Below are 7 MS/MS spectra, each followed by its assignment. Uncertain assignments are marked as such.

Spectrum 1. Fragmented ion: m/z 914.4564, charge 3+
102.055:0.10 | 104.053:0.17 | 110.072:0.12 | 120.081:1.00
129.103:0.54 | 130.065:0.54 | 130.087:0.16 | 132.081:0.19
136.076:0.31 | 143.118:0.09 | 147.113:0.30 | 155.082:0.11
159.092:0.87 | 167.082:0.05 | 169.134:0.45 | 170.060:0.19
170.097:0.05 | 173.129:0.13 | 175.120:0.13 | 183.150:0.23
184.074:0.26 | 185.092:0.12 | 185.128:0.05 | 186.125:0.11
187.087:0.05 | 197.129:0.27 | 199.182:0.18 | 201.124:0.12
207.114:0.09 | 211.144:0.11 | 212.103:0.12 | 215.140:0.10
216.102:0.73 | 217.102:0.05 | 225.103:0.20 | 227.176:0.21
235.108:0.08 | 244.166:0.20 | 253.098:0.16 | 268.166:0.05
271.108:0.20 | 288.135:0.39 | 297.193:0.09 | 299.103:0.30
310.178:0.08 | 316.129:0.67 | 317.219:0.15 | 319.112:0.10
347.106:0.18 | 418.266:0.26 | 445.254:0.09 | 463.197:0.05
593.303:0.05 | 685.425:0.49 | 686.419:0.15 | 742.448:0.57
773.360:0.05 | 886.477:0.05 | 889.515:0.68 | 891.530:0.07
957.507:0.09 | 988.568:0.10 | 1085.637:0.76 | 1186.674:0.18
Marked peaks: 147.113 = y_1+, 317.219 = y_3+, 418.266 = y_4+, 685.425 = y_7+, 742.448 = y_8+, 889.515 = y_9+, 1085.637 = y_11+, 1186.674 = y_12+, 316.129 = b_2+, 463.197 = b_3+, 129.103 = y_1-H2O+, 130.087 = y_1-NH3+, 201.124 = y_4-NH3++, 288.135 = a_2+, 155.082 = int. GP, 169.134 = int. PV-CO, 186.125 = int. GK, 197.129 = int. PV, 207.114 = int. FS-CO, 212.103 = int. GPG, 215.140 = int. LT, 235.108 = int. FS, 268.166 = int. PGL, 102.055 = Imm-E, 104.053 = Imm-M, 120.081 = Imm-F, 159.092 = Imm-W
Ranking: {"WEFSMTTEDGKELTPVFGPGLTGLK picked at isotope +1": 0.90}
Formula: C125H190N28O39S | Theoretical neutral mass: 2739.3466 Da | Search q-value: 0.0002 | Taxon: Neurospora crassa | Measured neutral mass: 2740.347 Da (M+1 peak)

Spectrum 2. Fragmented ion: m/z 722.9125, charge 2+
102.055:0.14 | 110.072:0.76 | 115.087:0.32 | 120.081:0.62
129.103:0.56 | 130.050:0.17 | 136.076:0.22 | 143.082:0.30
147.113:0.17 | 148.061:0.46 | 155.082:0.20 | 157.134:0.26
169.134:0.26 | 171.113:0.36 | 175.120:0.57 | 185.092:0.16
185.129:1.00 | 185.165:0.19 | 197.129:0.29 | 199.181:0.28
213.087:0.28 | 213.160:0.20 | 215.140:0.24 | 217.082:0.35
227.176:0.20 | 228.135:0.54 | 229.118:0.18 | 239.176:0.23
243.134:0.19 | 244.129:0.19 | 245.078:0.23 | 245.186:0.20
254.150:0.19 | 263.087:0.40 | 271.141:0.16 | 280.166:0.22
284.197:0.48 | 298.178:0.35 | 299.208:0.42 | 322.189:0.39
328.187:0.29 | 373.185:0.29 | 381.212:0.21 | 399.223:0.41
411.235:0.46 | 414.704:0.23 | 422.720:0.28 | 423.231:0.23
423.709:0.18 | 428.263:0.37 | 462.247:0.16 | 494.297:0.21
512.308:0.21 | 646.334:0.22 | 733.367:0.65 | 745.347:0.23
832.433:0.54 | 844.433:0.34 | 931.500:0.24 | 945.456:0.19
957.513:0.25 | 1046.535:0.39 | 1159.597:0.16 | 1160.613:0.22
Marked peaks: 175.120 = y_1+, 428.263 = y_4+, 646.334 = y_6+, 733.367 = y_7+, 832.433 = y_8+, 931.500 = y_9+, 1046.535 = y_10+, 1159.597 = y_11+, 185.129 = b_2+, 284.197 = b_3+, 512.308 = b_5+, 411.235 = y_4-NH3+, 494.297 = b_5-H2O+, 157.134 = a_2+, 254.150 = int. PGV, 328.187 = int. VID, 399.223 = int. AVID
Ranking: {"LAVIDVVSSMPGVR picked at isotope +2": 0.99}
Formula: C63H111N17O19S | Theoretical neutral mass: 1441.7963 Da | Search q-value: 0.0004 | Taxon: Neurospora crassa | Measured neutral mass: 1443.810 Da (M+2 peak)

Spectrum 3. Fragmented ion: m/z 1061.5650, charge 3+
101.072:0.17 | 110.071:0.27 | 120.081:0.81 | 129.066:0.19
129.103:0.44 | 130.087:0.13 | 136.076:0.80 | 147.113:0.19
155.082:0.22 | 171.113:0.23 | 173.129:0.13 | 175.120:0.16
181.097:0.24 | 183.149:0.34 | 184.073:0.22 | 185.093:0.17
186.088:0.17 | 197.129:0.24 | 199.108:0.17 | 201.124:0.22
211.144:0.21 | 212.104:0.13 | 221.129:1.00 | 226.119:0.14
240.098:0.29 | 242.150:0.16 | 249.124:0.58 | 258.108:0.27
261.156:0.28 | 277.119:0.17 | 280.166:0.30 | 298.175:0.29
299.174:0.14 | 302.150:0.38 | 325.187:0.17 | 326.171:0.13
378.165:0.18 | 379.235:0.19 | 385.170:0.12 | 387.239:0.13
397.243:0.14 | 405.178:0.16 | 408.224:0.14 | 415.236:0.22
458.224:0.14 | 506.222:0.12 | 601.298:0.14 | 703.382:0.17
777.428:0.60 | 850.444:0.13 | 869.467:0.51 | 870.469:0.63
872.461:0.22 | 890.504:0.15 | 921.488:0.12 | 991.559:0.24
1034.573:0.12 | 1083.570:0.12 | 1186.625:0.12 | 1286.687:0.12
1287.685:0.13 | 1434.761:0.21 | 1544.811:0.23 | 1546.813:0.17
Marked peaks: 147.113 = y_1+, 280.166 = y_4++, 703.382 = y_6+, 850.444 = y_7+, 921.488 = y_8+, 1034.573 = y_9+, 1544.811 = y_14+, 249.124 = b_2+, 378.165 = b_3+, 506.222 = b_4+, 129.103 = y_1-H2O+, 130.087 = y_1-NH3+, 601.298 = b_5-H2O+, 1546.813 = b_14-H2O+, 221.129 = a_2+, 298.175 = int. PIS, 397.243 = int. PISV, 110.071 = Imm-H, 120.081 = Imm-F
Ranking: {"TFEQLTTPISVVTFAPDGQLLAFGSFHKK picked at isotope +3": 0.90}
Formula: C149H227N35O42 | Theoretical neutral mass: 3178.6703 Da | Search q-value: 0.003 | Taxon: Neurospora crassa | Measured neutral mass: 3181.673 Da (M+3 peak)

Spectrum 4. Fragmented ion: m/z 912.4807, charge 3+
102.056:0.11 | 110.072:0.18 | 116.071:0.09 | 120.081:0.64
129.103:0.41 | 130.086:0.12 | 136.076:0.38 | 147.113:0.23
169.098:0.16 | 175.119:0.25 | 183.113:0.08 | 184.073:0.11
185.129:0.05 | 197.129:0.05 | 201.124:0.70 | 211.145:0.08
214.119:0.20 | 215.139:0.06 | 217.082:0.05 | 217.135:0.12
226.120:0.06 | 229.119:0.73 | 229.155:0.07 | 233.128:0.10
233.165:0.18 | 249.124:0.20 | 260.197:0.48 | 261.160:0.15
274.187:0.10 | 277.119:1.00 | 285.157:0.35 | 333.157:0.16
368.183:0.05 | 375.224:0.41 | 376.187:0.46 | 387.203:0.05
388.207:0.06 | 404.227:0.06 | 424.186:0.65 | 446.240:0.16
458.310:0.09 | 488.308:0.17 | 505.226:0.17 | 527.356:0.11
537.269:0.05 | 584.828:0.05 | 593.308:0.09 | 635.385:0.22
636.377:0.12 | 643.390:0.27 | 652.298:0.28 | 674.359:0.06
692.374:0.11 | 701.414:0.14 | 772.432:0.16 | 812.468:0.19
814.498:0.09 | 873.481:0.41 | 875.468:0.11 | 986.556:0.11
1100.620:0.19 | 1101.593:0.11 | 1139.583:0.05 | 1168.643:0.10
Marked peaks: 175.119 = y_1+, 274.187 = y_2+, 458.310 = y_4+, 643.390 = y_6+, 772.432 = y_7+, 873.481 = y_8+, 986.556 = y_9+, 1100.620 = y_10+, 593.308 = b_5+, 692.374 = b_6+, 674.359 = b_6-H2O+, 217.135 = a_2+, 446.240 = int. PYGK, 102.056 = Imm-E, 120.081 = Imm-F, 136.076 = Imm-Y
Ranking: {"FPYGKVPALSTTDGSLNLTEGQAIVR picked at isotope +1": 0.50, "FPYGKVPALSTTDGSLN(+0.98)LTEGQAIVR": 0.40}
A deamidated peptide is hard to tell from a heavier isotope of the unmodified one.
Taxon: Neurospora crassa | Measured neutral mass: 2734.420 Da (M+1 peak)

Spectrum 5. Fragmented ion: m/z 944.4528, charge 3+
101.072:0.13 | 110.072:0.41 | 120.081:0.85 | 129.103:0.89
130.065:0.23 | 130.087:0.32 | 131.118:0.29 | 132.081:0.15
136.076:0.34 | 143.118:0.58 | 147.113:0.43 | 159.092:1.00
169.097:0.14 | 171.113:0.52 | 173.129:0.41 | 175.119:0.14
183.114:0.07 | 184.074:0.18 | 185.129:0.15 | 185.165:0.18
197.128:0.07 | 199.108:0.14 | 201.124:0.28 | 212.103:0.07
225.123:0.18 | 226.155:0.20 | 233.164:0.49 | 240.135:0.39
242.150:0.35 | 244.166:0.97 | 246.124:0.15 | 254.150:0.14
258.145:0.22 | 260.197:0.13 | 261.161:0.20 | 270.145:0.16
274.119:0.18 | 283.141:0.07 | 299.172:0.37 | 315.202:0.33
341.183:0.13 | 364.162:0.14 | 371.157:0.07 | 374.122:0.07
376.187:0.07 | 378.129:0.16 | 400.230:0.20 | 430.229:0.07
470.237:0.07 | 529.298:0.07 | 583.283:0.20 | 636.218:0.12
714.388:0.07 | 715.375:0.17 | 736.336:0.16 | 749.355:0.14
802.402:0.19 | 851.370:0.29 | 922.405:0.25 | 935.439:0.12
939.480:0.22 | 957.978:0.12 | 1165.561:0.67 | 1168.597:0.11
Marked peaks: 147.113 = y_1+, 244.166 = y_2+, 315.202 = y_3+, 430.229 = y_4+, 529.298 = y_5+, 715.375 = y_6+, 802.402 = y_7+, 939.480 = y_8+, 470.237 = y_8++, 1165.561 = y_10+, 583.283 = y_10++, 261.161 = b_2+, 376.187 = b_3+, 129.103 = y_1-H2O+, 130.087 = y_1-NH3+, 226.155 = y_2-H2O+, 233.164 = a_2+, 169.097 = int. AP, 197.128 = int. VP, 240.135 = int. EK-H2O, 246.124 = int. SW-CO, 258.145 = int. EK, 274.119 = int. SW, 364.162 = int. PEH, 374.122 = int. DEE, 378.129 = int. FDD, 736.336 = int. PEHSWV, 110.072 = Imm-H, 120.081 = Imm-F, 159.092 = Imm-W
Ranking: {"IFDDEEFEKAGATLVPEHSWVDAPK picked at isotope +1": 0.90}
Formula: C129H188N30O42 | Theoretical neutral mass: 2829.3497 Da | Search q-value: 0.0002 | Taxon: Neurospora crassa | Measured neutral mass: 2830.337 Da (M+1 peak)

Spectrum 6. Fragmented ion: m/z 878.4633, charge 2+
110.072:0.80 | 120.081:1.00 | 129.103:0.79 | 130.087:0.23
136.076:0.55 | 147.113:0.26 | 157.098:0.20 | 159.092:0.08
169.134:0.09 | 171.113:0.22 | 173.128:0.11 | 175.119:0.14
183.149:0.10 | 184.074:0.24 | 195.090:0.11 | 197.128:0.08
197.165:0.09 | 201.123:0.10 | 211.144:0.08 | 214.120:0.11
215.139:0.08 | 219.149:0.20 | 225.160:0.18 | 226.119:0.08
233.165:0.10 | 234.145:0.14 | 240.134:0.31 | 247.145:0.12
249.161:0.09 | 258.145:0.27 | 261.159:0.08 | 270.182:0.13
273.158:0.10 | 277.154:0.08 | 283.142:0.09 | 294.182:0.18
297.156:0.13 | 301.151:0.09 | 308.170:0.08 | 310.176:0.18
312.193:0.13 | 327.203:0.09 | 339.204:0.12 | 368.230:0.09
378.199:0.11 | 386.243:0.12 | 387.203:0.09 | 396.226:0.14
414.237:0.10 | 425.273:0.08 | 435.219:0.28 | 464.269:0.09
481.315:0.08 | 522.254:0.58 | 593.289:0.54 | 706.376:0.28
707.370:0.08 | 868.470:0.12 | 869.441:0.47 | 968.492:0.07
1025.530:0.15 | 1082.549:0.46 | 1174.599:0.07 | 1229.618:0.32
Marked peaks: 147.113 = y_1+, 234.145 = y_2+, 378.199 = y_4+, 435.219 = y_5+, 522.254 = y_6+, 593.289 = y_7+, 706.376 = y_8+, 869.441 = y_9+, 1025.530 = y_11+, 1082.549 = y_12+, 1229.618 = y_13+, 157.098 = b_2+, 270.182 = b_3+, 327.203 = b_4+, 414.237 = b_5+, 130.087 = y_1-NH3+, 396.226 = b_5-H2O+, 129.103 = a_2+, 386.243 = a_5+, 171.113 = int. LG, 173.128 = int. SL-CO, 201.123 = int. SL, 214.120 = int. GGV, 233.165 = int. LF-CO, 240.134 = int. LGS-H2O, 249.161 = int. YL-CO, 258.145 = int. LGS, 261.159 = int. LF, 277.154 = int. YL, 120.081 = Imm-F, 136.076 = Imm-Y
Ranking: {"GVLGSLFGGVYLASGGSSK": 0.99}
Formula: C79H126N20O25 | Theoretical neutral mass: 1754.9203 Da | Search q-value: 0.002 | Taxon: Neurospora crassa | Measured neutral mass: 1754.912 Da

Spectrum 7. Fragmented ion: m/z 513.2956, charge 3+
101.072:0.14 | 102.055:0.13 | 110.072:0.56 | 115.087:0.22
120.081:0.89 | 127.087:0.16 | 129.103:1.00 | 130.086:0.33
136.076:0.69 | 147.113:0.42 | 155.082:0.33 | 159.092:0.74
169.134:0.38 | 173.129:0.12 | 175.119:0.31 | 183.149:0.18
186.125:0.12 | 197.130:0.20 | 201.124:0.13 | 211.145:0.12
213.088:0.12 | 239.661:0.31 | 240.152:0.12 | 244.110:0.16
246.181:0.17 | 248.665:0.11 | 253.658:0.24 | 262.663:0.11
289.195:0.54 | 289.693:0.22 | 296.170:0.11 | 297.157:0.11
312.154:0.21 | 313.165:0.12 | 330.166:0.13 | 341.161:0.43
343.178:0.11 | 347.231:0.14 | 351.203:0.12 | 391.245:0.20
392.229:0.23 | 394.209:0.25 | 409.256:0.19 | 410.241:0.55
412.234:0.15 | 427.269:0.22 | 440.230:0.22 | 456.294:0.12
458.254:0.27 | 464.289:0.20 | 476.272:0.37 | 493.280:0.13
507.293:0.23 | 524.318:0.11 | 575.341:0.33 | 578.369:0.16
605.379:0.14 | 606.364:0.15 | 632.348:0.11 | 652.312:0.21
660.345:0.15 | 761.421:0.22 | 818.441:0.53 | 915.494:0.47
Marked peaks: nothing assigned
Ranking: unassigned
Measured neutral mass: 1536.865 Da

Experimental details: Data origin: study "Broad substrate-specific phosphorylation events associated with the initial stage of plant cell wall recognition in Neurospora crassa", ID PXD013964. Sample species: Neurospora crassa. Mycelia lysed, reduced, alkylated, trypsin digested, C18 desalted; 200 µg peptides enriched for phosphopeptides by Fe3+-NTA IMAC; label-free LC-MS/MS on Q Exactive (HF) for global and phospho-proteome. Experimental condition: strain: FGSC 2489; genotype: wild type; medium: Vogel's salts, pre-grown on 2% sucrose; treatment: D-galacturonic acid + L-rhamnose; dose: 1 mM each; time: 2 minute. enzyme=trypsin.